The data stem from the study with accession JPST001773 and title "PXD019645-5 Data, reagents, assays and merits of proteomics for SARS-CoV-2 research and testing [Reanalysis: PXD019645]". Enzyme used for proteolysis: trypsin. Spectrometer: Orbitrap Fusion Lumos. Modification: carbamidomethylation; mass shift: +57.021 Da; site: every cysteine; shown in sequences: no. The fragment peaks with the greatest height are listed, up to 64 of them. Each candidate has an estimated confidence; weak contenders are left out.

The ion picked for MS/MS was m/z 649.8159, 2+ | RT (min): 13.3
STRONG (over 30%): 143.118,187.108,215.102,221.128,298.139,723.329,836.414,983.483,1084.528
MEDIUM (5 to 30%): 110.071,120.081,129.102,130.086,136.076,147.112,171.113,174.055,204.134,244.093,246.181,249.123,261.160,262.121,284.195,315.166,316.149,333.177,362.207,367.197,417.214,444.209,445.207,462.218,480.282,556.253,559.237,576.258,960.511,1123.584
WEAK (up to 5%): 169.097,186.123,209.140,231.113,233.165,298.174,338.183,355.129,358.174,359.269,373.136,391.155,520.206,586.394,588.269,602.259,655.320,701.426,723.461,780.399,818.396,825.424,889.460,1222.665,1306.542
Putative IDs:
1. DVTFLFNEEGK (0.99)
Chemical formula: C59H87N13O20; Intensity explained: 73%; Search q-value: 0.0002; Precursor neutral mass: 1297.617 Da; Order not shown by the fragments: D1-V2
Assignments:
- F immonium, 120.081
- y1-H2O, 129.102
- y1-NH3, 130.086
- y1, 147.112
- y2-H2O, 186.123
- a2, 187.108
- y2, 204.134
- b2, 215.102
- TF-CO internal, 221.128
- TF-H2O internal, 231.113
- FL-CO internal, 233.165
- NE internal, 244.093
- TF internal, 249.123
- FL internal, 261.160
- b3-H2O, 298.139
- y3-H2O, 315.166
- b3, 316.149
- y3, 333.177
- TFL internal, 362.207
- NEE internal, 373.136
- y4-H2O, 444.209
- b4-H2O, 445.207
- y4, 462.218
- FNEE internal, 520.206
- y5-NH3, 559.237
- y5, 576.258
- y6, 723.329
- y7-H2O, 818.396
- y7, 836.414
- y8, 983.483
- y9, 1084.528